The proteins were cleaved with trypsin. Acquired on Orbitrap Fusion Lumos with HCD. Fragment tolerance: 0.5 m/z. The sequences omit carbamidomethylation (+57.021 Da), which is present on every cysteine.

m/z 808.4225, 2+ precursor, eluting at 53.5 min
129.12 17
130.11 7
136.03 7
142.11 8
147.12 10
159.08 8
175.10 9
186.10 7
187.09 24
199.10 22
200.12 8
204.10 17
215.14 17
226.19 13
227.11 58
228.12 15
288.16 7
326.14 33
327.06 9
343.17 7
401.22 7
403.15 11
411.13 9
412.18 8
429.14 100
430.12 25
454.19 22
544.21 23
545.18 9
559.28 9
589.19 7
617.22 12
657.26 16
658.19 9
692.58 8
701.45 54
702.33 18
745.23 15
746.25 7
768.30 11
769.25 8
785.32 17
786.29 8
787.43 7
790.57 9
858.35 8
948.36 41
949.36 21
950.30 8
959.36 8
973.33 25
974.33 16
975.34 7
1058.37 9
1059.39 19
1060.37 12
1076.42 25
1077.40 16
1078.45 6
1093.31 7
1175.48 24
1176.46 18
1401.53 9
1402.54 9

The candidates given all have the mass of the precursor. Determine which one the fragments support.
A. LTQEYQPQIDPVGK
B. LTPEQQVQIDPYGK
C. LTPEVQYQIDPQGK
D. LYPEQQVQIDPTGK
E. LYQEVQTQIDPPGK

C fits best.

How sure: very strong
Marked peaks:
immonium Y: 136.03
y1: 147.12
y2-H2O: 186.10
a2: 187.09
y2: 204.10
b2: 215.14
y4-H2O: 411.13
y4: 429.14
y4 M+1: 430.12
y5: 544.21
y5 M+1: 545.18
y6: 657.26
y6 M+1: 658.19
y12++: 701.45
y7-NH3: 768.30
y7: 785.32
y7 M+1: 786.29
y8: 948.36
y8 M+1: 949.36
b8: 959.36
y9-NH3: 1059.39
y9-NH3 M+1: 1060.37
y9: 1076.42
y9 M+1: 1077.40
y10: 1175.48
y10 M+1: 1176.46
y12: 1401.53
y12 M+1: 1402.54